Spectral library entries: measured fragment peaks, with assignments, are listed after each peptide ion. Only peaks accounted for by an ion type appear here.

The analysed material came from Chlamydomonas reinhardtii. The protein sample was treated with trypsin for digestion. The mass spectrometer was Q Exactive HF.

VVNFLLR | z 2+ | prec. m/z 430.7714
mz=171.149, rel_int=11, assignment=a2; mz=175.119, rel_int=4, assignment=y1; mz=199.144, rel_int=3, assignment=b2; mz=234.124, rel_int=2, assignment=NF-CO internal; mz=262.119, rel_int=4, assignment=NF internal;
mz=271.176, rel_int=3, assignment=y2-NH3; mz=288.203, rel_int=3, assignment=y2; mz=361.187, rel_int=2, assignment=VNF internal; mz=375.203, rel_int=6, assignment=NFL internal; mz=384.262, rel_int=3, assignment=y3-NH3;
mz=401.288, rel_int=5, assignment=y3; mz=531.327, rel_int=2, assignment=y4-NH3; mz=548.355, rel_int=16, assignment=y4; mz=645.372, rel_int=16, assignment=y5-NH3; mz=662.398, rel_int=100, assignment=y5;
mz=744.440, rel_int=5, assignment=y6-NH3; mz=761.466, rel_int=29, assignment=y6
P(correct): 99%

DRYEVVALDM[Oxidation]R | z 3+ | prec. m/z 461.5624
mz=175.119, rel_int=2, assignment=y1; mz=255.109, rel_int=3, assignment=b2-NH3; mz=258.156, rel_int=20, assignment=y2-CH4SO; mz=272.135, rel_int=3, assignment=b2; mz=322.154, rel_int=14, assignment=y2;
mz=373.183, rel_int=12, assignment=b6-NH3 2+; mz=407.206, rel_int=1, assignment=a3; mz=418.170, rel_int=2, assignment=b3-NH3; mz=435.199, rel_int=4, assignment=b3; mz=437.181, rel_int=14, assignment=y3;
mz=449.215, rel_int=4, assignment=RYE internal; mz=486.267, rel_int=15, assignment=y4-CH4SO; mz=536.246, rel_int=18, assignment=a4; mz=550.265, rel_int=17, assignment=y4; mz=557.304, rel_int=51, assignment=y5-CH4SO;
mz=564.241, rel_int=100, assignment=b4; mz=621.302, rel_int=33, assignment=y5; mz=635.314, rel_int=27, assignment=a5; mz=645.294, rel_int=3, assignment=b5-H2O; mz=656.372, rel_int=13, assignment=y6-CH4SO;
mz=663.310, rel_int=90, assignment=b5; mz=720.370, rel_int=5, assignment=y6; mz=734.382, rel_int=21, assignment=a6; mz=762.379, rel_int=31, assignment=b6; mz=805.420, rel_int=9, assignment=a7;
mz=833.412, rel_int=14, assignment=b7
P(correct): 99%

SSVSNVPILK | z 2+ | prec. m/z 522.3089
mz=159.113, rel_int=4, assignment=SV-CO internal; mz=183.150, rel_int=3, assignment=PI-CO internal; mz=187.109, rel_int=3, assignment=SV internal; mz=202.082, rel_int=5, assignment=SN internal; mz=211.144, rel_int=8, assignment=PI internal;
mz=242.188, rel_int=2, assignment=y2-H2O; mz=256.129, rel_int=9, assignment=b3-H2O; mz=260.197, rel_int=13, assignment=y2; mz=283.140, rel_int=2, assignment=VSN-H2O internal; mz=301.151, rel_int=9, assignment=VSN internal;
mz=310.213, rel_int=5, assignment=VPI internal; mz=324.229, rel_int=11, assignment=PIL internal; mz=343.163, rel_int=2, assignment=b4-H2O; mz=373.283, rel_int=2, assignment=y3; mz=398.204, rel_int=5, assignment=SNVP internal;
mz=470.334, rel_int=94, assignment=y4; mz=569.403, rel_int=13, assignment=y5; mz=683.446, rel_int=17, assignment=y6; mz=770.477, rel_int=100, assignment=y7; mz=869.548, rel_int=19, assignment=y8
P(correct): 99%

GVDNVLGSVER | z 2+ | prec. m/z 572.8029
mz=129.103, rel_int=8, assignment=a2; mz=157.097, rel_int=3, assignment=b2; mz=175.120, rel_int=10, assignment=y1; mz=329.147, rel_int=3, assignment=VDN internal; mz=369.144, rel_int=5, assignment=b4-NH3;
mz=386.168, rel_int=3, assignment=b4; mz=468.205, rel_int=3, assignment=b5-NH3; mz=530.259, rel_int=4, assignment=y5-NH3; mz=547.287, rel_int=55, assignment=y5; mz=660.369, rel_int=100, assignment=y6;
mz=759.435, rel_int=18, assignment=y7; mz=873.479, rel_int=16, assignment=y8; mz=988.510, rel_int=34, assignment=y9
P(correct): 99%

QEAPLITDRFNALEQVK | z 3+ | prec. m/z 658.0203
mz=120.081, rel_int=5, assignment=imm F; mz=129.102, rel_int=9, assignment=y1-H2O; mz=130.086, rel_int=7, assignment=y1-NH3; mz=147.113, rel_int=11, assignment=y1; mz=230.114, rel_int=7, assignment=a2;
mz=240.097, rel_int=23, assignment=b2-H2O; mz=241.082, rel_int=18, assignment=b2-NH3; mz=246.181, rel_int=8, assignment=y2; mz=258.108, rel_int=14, assignment=b2; mz=329.144, rel_int=5, assignment=b3;
mz=357.214, rel_int=7, assignment=y3-NH3; mz=371.190, rel_int=5, assignment=LEQ internal; mz=409.173, rel_int=8, assignment=b4-NH3; mz=485.272, rel_int=6, assignment=y4-H2O; mz=634.355, rel_int=9, assignment=b6-H2O;
mz=652.012, rel_int=20, assignment=precursor-H2O 3+; mz=660.848, rel_int=43, assignment=y11 2+; mz=669.840, rel_int=31, assignment=b12-H2O 2+; mz=717.388, rel_int=75, assignment=y12 2+; mz=773.930, rel_int=33, assignment=y13 2+;
mz=784.421, rel_int=16, assignment=y7-NH3; mz=790.901, rel_int=63, assignment=b14-H2O 2+; mz=801.449, rel_int=13, assignment=y7; mz=822.458, rel_int=100, assignment=y14 2+; mz=855.435, rel_int=18, assignment=b15-NH3 2+
P(correct): 99%

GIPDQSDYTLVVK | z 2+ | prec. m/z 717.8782
mz=129.102, rel_int=8, assignment=y1-H2O; mz=130.087, rel_int=3, assignment=y1-NH3; mz=136.076, rel_int=5, assignment=imm Y; mz=143.118, rel_int=4, assignment=a2; mz=147.113, rel_int=6, assignment=y1;
mz=171.113, rel_int=3, assignment=b2; mz=246.181, rel_int=5, assignment=y2; mz=268.164, rel_int=5, assignment=b3; mz=345.253, rel_int=3, assignment=y3; mz=680.850, rel_int=100, assignment=y12-NH3 2+;
mz=722.445, rel_int=8, assignment=y6; mz=837.481, rel_int=13, assignment=y7
P(correct): 98%